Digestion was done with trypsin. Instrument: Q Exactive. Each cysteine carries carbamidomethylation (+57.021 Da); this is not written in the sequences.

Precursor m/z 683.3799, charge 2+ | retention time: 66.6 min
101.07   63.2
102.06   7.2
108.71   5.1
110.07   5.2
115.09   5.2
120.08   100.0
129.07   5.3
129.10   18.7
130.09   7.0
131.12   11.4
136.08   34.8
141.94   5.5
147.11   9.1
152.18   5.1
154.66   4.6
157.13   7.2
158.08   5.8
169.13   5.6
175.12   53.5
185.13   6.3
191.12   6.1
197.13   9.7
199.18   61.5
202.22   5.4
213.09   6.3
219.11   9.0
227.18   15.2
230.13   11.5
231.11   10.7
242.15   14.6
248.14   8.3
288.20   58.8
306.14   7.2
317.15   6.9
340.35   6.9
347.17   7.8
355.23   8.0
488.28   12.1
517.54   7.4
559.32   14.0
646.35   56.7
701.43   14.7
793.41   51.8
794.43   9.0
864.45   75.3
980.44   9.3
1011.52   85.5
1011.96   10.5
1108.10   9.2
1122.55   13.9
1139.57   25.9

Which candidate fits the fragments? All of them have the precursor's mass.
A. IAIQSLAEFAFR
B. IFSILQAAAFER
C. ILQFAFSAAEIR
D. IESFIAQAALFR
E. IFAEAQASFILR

The peptide is ILQFAFSAAEIR (C). Matched fragment ions of the b and y series: 2 for A, 1 for B, 11 for C, 1 for D and 2 for E.

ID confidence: firm
Ion assignments: [(120.08, "imm. F"), (1011.52, "y9"), (864.45, "y8"), (101.07, "imm. Q"), (199.18, "a2"), (288.20, "y2"), (646.35, "y6"), (175.12, "y1"), (793.41, "y7"), (1139.57, "y10"), (227.18, "b2"), (242.15, "int LQ"), (559.32, "y5"), (1122.55, "y10-NH3"), (488.28, "y4"), (219.11, "int FA"), (355.23, "b3"), (347.17, "int QFA"), (102.06, "imm. E"), (306.14, "int AFS"), (191.12, "int FA-CO")]